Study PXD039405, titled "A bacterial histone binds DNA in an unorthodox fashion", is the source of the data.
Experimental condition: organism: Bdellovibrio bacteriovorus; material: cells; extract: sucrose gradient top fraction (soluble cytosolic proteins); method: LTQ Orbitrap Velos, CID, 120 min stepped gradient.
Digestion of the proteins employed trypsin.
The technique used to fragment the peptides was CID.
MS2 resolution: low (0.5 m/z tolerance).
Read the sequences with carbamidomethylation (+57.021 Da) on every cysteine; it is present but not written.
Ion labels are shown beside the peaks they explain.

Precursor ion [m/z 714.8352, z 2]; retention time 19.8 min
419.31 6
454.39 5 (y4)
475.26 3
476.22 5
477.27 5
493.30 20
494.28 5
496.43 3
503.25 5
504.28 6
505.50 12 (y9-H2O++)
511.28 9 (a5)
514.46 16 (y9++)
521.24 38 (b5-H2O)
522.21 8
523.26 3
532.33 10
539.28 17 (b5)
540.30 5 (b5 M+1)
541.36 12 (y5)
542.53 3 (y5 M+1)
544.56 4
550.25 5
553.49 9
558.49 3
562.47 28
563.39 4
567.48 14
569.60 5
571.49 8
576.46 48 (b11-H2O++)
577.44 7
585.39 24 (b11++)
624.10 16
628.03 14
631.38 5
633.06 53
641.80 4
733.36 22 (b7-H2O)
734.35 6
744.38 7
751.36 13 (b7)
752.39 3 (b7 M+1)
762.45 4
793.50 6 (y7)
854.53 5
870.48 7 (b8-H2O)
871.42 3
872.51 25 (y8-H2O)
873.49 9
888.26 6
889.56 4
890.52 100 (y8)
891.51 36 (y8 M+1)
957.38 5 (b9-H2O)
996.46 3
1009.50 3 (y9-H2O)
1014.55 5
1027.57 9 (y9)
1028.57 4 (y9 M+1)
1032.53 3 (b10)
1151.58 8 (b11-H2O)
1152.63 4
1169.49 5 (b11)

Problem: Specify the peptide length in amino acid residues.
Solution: Its length is 13 residues.

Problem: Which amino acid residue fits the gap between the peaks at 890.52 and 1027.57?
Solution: Peak-to-peak difference 137.05; matches histidine (H), residue mass 137.06.

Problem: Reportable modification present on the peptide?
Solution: No, there is none to report.

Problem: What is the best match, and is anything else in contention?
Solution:
1. ESGQHPDHSGHLK (high, 99%)

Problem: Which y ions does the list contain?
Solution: y4, y5, y7, y8 and y9.